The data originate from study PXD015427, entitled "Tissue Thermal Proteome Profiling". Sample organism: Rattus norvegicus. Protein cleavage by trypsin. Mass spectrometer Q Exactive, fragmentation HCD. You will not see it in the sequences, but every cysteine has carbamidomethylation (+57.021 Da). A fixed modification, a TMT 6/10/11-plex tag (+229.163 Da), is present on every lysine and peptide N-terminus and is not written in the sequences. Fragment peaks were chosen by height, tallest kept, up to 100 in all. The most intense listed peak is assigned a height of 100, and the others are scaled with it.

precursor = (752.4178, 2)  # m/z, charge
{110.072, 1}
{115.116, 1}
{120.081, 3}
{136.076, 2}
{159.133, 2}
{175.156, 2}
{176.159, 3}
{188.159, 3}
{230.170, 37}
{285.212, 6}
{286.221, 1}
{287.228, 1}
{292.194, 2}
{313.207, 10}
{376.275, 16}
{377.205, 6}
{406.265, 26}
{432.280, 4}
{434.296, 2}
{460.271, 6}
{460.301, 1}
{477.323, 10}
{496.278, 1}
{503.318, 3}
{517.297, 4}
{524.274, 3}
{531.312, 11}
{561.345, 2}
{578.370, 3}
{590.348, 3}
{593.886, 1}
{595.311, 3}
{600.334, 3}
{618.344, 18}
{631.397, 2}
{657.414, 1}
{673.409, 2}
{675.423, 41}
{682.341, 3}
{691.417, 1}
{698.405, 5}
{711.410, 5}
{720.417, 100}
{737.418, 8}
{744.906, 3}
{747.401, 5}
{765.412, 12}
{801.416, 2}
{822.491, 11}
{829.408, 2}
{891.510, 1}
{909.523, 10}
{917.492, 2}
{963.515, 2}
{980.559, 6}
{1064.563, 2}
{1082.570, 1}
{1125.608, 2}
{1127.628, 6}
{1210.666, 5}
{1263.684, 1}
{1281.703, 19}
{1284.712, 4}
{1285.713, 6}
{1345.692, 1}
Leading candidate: none found
Observed mass: 1502.821 Da